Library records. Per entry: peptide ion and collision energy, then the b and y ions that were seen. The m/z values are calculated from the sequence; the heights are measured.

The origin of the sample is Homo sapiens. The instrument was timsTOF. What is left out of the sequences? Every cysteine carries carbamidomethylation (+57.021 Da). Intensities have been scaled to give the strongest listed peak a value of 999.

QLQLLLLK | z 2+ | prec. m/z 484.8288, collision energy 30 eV
-----
599.45,999 y5
822.54,881 b7
483.29,800 b4
260.20,757 y2
840.59,521 y7
596.38,500 b5
727.51,492 y6
486.36,397 y4
370.21,301 b3
-----

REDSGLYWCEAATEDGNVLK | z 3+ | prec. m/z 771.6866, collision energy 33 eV
-----
504.23,999 b8^2+
946.48,999 y9
411.19,941 b7^2+
774.40,898 y7
648.77,833 b10^2+
684.29,709 b11^2+
875.45,709 y8
473.31,673 y4
509.26,673 y10^2+
719.81,652 b12^2+
645.36,637 y6
1007.46,637 b8
359.27,572 y3
1306.59,572 y12
401.18,558 b3
1027.43,536 b18^2+
821.38,528 b7
573.79,500 y11^2+
1083.97,405 b19^2+
658.32,391 b6
1017.52,391 y10
545.23,376 b5
1167.49,232 b9
-----

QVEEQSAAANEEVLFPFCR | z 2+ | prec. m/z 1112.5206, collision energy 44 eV
-----
726.34,999 y5
1498.70,791 b14
772.35,612 b7
701.31,421 b6
579.27,416 y4
1028.46,387 b10
839.42,358 y6
1310.62,358 y10
914.42,323 b9
1645.77,323 b15
357.18,289 b3
1381.66,277 y11
843.38,248 b8
486.22,214 b4
335.15,196 y2
1067.53,179 y8
938.49,173 y7
1157.51,150 b11
1196.58,144 y9
-----

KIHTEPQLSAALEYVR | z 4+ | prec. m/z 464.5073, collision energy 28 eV
-----
566.29,999 y4
437.25,716 y3
417.73,702 b7^2+
474.27,464 b8^2+
750.41,458 y6
517.79,454 b9^2+
553.30,448 b10^2+
305.17,419 b5^2+
379.25,403 b3
679.38,377 y5
688.36,354 y12^2+
834.45,354 b7
588.82,306 b11^2+
353.70,277 b6^2+
947.53,271 b8
908.48,235 y8
706.39,190 b6
1176.64,184 b11
1021.57,180 y9
1105.60,180 b10
791.42,155 b14^2+
821.45,155 y7
609.34,145 b5
1034.56,113 b9
-----

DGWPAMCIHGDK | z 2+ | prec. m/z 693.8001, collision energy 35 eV
-----
1028.47,999 y9
931.41,392 y8
729.33,304 y6
359.14,220 b3
456.19,204 b4
569.30,192 y5
860.38,192 y7
456.22,137 y4
658.27,116 b6
319.16,115 y3
527.22,115 b5
1068.44,71 b9
1240.49,71 b11
931.38,61 b8
818.30,53 b7
-----

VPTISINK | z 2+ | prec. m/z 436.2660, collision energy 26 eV
-----
772.46,999 y7
675.40,928 y6
461.27,662 y4
574.36,255 y5
261.16,184 y2
298.18,180 b3
498.29,135 b5
374.24,122 y3
411.26,109 b4
725.42,85 b7
-----